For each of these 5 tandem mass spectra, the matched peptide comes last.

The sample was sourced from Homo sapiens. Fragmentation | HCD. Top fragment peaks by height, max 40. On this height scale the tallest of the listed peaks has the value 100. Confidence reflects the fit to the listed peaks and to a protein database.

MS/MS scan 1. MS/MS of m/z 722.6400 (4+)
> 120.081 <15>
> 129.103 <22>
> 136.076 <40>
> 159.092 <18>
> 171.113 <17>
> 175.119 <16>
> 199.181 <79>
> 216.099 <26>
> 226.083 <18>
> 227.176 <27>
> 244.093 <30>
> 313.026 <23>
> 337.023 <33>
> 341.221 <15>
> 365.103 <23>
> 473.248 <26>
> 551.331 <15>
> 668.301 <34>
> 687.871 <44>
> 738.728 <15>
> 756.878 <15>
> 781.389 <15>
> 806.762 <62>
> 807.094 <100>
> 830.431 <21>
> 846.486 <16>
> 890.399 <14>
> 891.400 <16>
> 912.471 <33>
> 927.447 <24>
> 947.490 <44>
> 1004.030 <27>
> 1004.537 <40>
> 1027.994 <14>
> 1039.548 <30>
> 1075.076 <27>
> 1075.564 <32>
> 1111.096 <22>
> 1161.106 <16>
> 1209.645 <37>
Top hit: IINEPTAAAIAYGLDKKGC(cam)AGGEKN(deam)VLI 90%
Mods: carbamidomethylation on C19 and deamidation on N25
Bonds covered: 10 of 27
Protein match: Heat shock-related 70 kDa protein 2 (HSPA2, P54652)
Protein's organism: Homo sapiens
Precursor neutral mass: 2886.531 Da
Order not shown by the fragments: T6-A7, A11-Y12, G13-D15, K16-I28
Peak identities: {"136.076": "imm. Y", "171.113": "internal GL", "199.181": "a(2)", "216.099": "internal NE-CO", "226.083": "internal NE-H2O", "227.176": "b(2)", "244.093": "internal NE", "341.221": "b(3)", "687.871": "y(13)^2", "806.762": "y(24)^3", "807.094": "y(24)^3+i", "830.431": "y(16)^2", "947.490": "y(18)^2", "1004.030": "y(19)^2", "1004.537": "y(19)^2+i", "1039.548": "y(20)^2", "1075.076": "y(21)^2", "1161.106": "y(23)^2", "1209.645": "y(24)^2"}

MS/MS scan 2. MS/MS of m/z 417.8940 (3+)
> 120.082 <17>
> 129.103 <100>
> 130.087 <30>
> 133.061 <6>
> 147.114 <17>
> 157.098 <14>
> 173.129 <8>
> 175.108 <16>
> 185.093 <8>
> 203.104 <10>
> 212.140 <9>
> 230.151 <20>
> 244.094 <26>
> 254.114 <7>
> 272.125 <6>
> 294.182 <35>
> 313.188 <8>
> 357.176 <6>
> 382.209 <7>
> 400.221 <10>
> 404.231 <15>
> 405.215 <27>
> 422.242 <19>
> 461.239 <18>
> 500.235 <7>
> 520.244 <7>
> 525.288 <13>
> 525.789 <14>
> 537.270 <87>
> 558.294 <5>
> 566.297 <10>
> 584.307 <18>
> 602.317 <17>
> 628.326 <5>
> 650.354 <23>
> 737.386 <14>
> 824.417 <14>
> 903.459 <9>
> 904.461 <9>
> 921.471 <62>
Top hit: TTKPSSLDQFK 99%
Mods: none
Bonds covered: 9 of 10
Protein match: Engulfment and cell motility protein 1 (ELMO1, Q92556)
Protein's organism: Homo sapiens
Precursor neutral mass: 1250.660 Da
Order not shown by the fragments: none
Peak identities: {"120.082": "imm. F", "129.103": "y(1)-H2O", "130.087": "y(1)-NH3", "147.114": "y(1)", "157.098": "b(3)-H2O^2", "175.108": "a(2)", "185.093": "b(2)-H2O", "203.104": "b(2)", "212.140": "internal TK-H2O", "230.151": "internal TK", "244.094": "internal DQ", "254.114": "internal PSS-H2O", "272.125": "internal PSS", "294.182": "y(2)", "313.188": "b(3)-H2O", "357.176": "internal LDQ", "400.221": "internal KPSS", "404.231": "y(3)-H2O", "405.215": "y(3)-NH3", "422.242": "y(3)", "461.239": "y(8)^2", "500.235": "internal PSSLD", "520.244": "y(4)-NH3", "525.288": "y(9)^2", "525.789": "y(9)^2+i", "537.270": "y(4)", "584.307": "b(6)-H2O", "602.317": "b(6)", "650.354": "y(5)", "737.386": "y(6)", "824.417": "y(7)", "903.459": "y(8)-H2O", "904.461": "y(8)-H2O+i", "921.471": "y(8)"}

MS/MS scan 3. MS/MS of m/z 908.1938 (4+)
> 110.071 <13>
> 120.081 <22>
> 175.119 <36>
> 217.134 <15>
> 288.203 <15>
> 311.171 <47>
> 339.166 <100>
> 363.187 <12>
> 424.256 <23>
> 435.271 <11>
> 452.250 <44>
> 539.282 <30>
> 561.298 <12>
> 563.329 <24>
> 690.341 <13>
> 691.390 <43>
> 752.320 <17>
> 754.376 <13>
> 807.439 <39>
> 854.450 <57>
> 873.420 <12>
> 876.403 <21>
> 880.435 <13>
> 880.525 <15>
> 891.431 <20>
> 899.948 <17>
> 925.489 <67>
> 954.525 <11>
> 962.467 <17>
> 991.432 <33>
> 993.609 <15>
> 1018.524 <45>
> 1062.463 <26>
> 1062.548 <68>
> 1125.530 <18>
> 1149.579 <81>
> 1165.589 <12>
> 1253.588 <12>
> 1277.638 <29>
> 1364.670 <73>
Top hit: DTGWNELHKMWENRQNLLSQSHAYQQFLR 90%
Mods: none
Bonds covered: 11 of 28
Protein match: Spectrin beta chain, non-erythrocytic 1 (SPTBN1, Q01082)
Protein's organism: Homo sapiens
Precursor neutral mass: 3628.746 Da
Order not shown by the fragments: D1-L18
Peak identities: {"110.071": "imm. H", "120.081": "imm. F", "175.119": "y(1)", "288.203": "y(2)", "435.271": "y(3)", "563.329": "y(4)", "691.390": "y(5)", "854.450": "y(6)", "925.489": "y(7)", "1062.548": "y(8)", "1149.579": "y(9)", "1277.638": "y(10)", "1364.670": "y(11)"}

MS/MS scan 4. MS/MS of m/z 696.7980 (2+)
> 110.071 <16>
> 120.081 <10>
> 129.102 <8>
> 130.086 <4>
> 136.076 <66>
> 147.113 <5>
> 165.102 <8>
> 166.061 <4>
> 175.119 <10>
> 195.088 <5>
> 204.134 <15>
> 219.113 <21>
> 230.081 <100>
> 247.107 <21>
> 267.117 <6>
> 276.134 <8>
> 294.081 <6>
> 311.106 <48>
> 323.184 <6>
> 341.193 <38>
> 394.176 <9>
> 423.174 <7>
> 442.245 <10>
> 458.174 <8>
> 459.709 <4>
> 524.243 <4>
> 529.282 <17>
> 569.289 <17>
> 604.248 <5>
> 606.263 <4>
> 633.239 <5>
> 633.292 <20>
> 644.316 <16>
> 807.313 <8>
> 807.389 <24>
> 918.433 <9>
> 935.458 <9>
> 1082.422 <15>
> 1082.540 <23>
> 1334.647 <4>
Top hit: YM(ox)FQYDSTHGK 99%
Mods: oxidation on M2
Bonds covered: 6 of 10
Protein match: Glyceraldehyde-3-phosphate dehydrogenase (GAPDH, P04406)
Protein's organism: Homo sapiens
Precursor neutral mass: 1391.581 Da
Order not shown by the fragments: Y1-M2, Q4-S7
Peak identities: {"110.071": "imm. H", "120.081": "imm. F", "129.102": "y(1)-H2O", "130.086": "y(1)-NH3", "136.076": "imm. Y", "147.113": "y(1)", "204.134": "y(2)", "247.107": "b(2)-CH4SO", "311.106": "b(2)", "323.184": "y(3)-H2O", "341.193": "y(3)", "394.176": "b(3)-CH4SO", "442.245": "y(4)", "458.174": "b(3)", "606.263": "y(10)-H2O^2"}

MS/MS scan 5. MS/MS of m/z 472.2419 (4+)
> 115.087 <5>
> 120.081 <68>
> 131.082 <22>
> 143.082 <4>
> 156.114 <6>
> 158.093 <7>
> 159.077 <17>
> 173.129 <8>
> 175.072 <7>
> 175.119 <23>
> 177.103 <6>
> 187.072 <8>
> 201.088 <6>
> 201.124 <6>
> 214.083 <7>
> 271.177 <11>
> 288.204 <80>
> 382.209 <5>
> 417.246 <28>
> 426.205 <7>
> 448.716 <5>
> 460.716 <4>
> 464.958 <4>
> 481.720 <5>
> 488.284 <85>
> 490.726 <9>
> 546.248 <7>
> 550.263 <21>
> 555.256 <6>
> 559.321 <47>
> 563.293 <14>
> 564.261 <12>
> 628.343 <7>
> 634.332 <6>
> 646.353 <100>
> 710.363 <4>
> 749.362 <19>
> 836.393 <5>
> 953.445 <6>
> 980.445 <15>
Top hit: RKYDADSSGFISAAELR 99%
Mods: none
Bonds covered: 12 of 16
Protein match: Secretagogin (SCGN, O76038)
Protein's organism: Homo sapiens
Precursor neutral mass: 1884.938 Da
Order not shown by the fragments: R1-D4, S8-G9
Peak identities: {"115.087": "internal AA-CO", "120.081": "imm. F", "131.082": "internal SA-CO", "143.082": "internal AA", "158.093": "y(1)-NH3", "159.077": "internal SA", "173.129": "internal IS-CO", "175.072": "internal SS", "175.119": "y(1)", "187.072": "internal DA", "201.088": "internal AE", "201.124": "internal IS", "271.177": "y(2)-NH3", "288.204": "y(2)", "417.246": "y(3)", "481.720": "b(9)-H2O^2", "488.284": "y(4)", "490.726": "b(9)^2", "555.256": "b(10)-H2O^2", "559.321": "y(5)", "563.293": "b(4)", "564.261": "b(10)^2", "628.343": "y(6)-H2O", "634.332": "b(5)", "646.353": "y(6)", "749.362": "b(6)", "836.393": "b(7)", "980.445": "b(9)"}